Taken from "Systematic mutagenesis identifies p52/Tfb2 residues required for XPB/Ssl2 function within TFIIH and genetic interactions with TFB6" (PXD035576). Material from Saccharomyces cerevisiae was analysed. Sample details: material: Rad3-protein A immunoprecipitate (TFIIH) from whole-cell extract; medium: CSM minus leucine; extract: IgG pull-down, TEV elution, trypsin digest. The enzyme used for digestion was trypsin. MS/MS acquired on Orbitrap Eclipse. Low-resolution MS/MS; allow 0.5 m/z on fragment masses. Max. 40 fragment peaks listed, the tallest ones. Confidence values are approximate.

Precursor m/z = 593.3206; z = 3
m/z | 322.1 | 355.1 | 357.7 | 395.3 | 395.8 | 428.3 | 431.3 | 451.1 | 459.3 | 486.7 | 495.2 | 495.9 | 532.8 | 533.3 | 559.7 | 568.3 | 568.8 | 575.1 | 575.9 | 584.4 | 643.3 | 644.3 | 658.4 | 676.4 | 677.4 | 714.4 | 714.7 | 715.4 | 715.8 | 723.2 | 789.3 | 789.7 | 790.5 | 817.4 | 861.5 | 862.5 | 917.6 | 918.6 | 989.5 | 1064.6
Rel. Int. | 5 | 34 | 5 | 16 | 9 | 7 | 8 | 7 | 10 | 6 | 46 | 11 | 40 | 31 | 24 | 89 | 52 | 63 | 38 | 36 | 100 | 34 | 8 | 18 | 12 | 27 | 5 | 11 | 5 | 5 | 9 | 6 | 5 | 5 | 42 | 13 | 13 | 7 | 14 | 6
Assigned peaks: y_7++ at 357.7 | b_7++ at 395.3 | y_8++ at 431.3 | b_8++ or b_4-NH3 at 459.3 | y_9++ at 495.2 | b_9++ at 532.8 | b_10++ at 568.3 | y_6 at 643.3 | y_6 isotope at 644.3 | b_6-H2O at 658.4 | b_6 at 676.4 | y_7 at 714.4 | b_7 at 789.3 | y_8 at 861.5 | y_8 isotope at 862.5 | b_8 at 917.6 | b_8 isotope at 918.6 | y_9 at 989.5 | b_9 at 1064.6
Putative peptide: QLFSSLIQFAPNADVK
Estimated probability: 0.90
Mods: none; Matched intensity: 57%; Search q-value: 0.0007; Source protein: NADPH--cytochrome P450 reductase (NCP1, P16603); Position in protein: 369-384; Residues the ladder does not order: Q1-L6, P11-K16